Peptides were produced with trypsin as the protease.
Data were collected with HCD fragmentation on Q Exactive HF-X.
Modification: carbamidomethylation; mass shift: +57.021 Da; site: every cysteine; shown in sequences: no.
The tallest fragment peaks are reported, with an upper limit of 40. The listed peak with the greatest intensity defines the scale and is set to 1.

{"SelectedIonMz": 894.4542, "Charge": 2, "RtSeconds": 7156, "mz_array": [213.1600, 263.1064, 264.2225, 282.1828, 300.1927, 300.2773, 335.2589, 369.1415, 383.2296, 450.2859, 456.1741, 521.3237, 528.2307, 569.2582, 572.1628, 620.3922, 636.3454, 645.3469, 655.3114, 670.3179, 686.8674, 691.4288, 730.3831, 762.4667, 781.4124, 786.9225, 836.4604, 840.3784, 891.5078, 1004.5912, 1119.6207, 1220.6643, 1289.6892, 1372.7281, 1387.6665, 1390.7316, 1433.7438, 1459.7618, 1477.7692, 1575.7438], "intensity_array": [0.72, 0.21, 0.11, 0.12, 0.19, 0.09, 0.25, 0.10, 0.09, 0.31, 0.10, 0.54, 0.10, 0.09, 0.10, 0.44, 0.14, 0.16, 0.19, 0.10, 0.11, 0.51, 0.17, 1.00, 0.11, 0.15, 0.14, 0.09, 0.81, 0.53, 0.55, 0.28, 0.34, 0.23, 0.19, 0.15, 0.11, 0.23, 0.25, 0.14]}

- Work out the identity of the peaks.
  [(264.2225, "y(2) +LK[+4.0251]"), (335.2589, "y(3) +A"), (450.2859, "y(4) +D"), (521.3237, "y(5) +A"), (620.3922, "y(6) +V"), (691.4288, "y(7) +A"), (762.4667, "y(8) +A"), (891.5078, "y(9) +E"), (1004.5912, "y(10) +L"), (1119.6207, "y(11) +D"), (1220.6643, "y(12) +T"), (1387.6665, "y(13) +S[+79.9663]"), (1575.7438, "y(15) +ST"), (213.1600, "b(2) +VL"), (300.1927, "b(3) +S"), (1289.6892, "y(13)-H3PO4"), (645.3469, "y(13)-H3PO4²⁺"), (1390.7316, "y(14)-H3PO4"), (1477.7692, "y(15)-H3PO4"), (282.1828, "b(3)-H2O"), (383.2296, "b(4)-H2O")]

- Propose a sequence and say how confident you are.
  #1 VLSTS[+79.9663]TDLEAAVADALK[+4.0251] (confidence 98%)

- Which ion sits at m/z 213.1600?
  You are looking at b(2) at m/z 213.1600, which corresponds to the first 2 residues (VL), charge 1+.

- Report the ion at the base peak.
  mz=762.4667; ion=y(8); description=the last 8 residues (AAVADALK), charge 1+